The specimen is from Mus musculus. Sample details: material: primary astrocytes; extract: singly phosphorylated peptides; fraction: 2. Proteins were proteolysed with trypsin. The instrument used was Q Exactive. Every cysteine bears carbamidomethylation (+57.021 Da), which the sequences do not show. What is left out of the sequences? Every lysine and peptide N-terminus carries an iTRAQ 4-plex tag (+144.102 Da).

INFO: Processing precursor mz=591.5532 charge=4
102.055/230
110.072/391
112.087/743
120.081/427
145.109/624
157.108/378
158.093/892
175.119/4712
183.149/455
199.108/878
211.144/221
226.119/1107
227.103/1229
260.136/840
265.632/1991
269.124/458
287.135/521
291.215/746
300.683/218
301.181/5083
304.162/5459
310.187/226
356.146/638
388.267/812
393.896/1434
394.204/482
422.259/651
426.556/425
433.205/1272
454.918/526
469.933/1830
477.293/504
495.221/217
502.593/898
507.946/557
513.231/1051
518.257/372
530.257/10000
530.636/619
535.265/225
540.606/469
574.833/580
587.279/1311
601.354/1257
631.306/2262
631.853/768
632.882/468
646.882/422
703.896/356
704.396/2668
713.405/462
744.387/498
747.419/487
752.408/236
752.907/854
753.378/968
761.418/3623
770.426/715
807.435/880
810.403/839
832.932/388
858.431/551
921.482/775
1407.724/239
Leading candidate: DKS(+79.97)PVREPIDNLTPEER, 99%
Formula: C92[13C]6H164N27[15N]2O36P
Calculated monoisotopic mass: 2362.1773 Da
Precursor mass error: +2.7 ppm
Matched intensity: 74%
Cleavages seen: 11 of 16
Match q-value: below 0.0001
From protein: RNA-binding protein 39 (Rbm39, Q8VH51)
Protein's organism: Mus musculus
Fragment assignments:
175.119 → y1 +R
304.162 → y2 +E
433.205 → y3 +E
530.257 → y4 +P
265.632 → y4^2
631.306 → y5 +T
744.387 → y6 +L
858.431 → y7 +N
832.932 → y14^2
260.136 → b1 +D
394.204 → b7^3
426.556 → b8^3 +P
753.378 → b10^2 +ID
502.593 → b10^3
810.403 → b11^2 +N
540.606 → b11^3
157.108 → y1-H2O
158.093 → y1-NH3
287.135 → y2-NH3
513.231 → y4-NH3
535.265 → y9-NH3^2
601.354 → b3-H3PO4
301.181 → b3-H3PO4^2
477.293 → b6-H3PO4^2
646.882 → b9-H3PO4^2
704.396 → b10-H3PO4^2
761.418 → b11-H3PO4^2
183.149 → int. PI-CO
199.108 → int. TP
211.144 → int. PI
227.103 → int. EP
356.146 → int. PEE
102.055 → E immonium
112.087 → R-NH3 immonium
145.109 → tag ion